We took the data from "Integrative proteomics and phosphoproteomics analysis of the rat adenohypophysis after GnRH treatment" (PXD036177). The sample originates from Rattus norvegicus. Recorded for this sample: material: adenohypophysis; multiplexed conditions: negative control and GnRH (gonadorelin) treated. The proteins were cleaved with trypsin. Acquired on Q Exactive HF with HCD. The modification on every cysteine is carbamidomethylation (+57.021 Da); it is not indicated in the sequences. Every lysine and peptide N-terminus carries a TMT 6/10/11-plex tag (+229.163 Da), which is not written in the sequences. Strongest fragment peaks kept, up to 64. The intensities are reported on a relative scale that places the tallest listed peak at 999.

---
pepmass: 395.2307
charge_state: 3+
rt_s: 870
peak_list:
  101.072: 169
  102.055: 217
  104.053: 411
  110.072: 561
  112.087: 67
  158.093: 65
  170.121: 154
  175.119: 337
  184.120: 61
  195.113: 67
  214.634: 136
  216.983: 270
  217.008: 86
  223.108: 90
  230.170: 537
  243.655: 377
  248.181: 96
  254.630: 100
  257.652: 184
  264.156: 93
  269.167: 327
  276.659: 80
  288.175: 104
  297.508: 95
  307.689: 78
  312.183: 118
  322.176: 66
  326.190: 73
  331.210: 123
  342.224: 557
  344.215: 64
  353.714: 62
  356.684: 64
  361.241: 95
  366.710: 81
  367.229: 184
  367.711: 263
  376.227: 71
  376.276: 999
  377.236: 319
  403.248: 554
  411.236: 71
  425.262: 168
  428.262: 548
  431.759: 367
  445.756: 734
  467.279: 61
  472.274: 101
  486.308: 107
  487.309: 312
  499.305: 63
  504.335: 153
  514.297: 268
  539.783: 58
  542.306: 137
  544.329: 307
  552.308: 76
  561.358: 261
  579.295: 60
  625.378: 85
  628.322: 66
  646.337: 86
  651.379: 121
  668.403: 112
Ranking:
* NQSSLLHR (fairly confident)
Mods: only the fixed ones; Elemental formula: C47[13C]4H87N16[15N]O15; Calculated monoisotopic mass: 1182.6672 Da; Protein match: Chromodomain helicase DNA binding protein 1-like (Chd1l, A0A8I5ZYW5); Position in protein: 206-213; Taxon: Rattus norvegicus; Precursor neutral mass: 1182.670 Da
Fragment annotation: 101.072 -> Q immonium, 110.072 -> H immonium, 112.087 -> R-NH3 immonium, 158.093 -> y1-NH3, 175.119 -> y1, 230.170 -> intact tag, 312.183 -> y2, 344.215 -> b1, 425.262 -> y3, 472.274 -> b2, 625.378 -> y5, 628.322 -> b4-H2O, 646.337 -> b4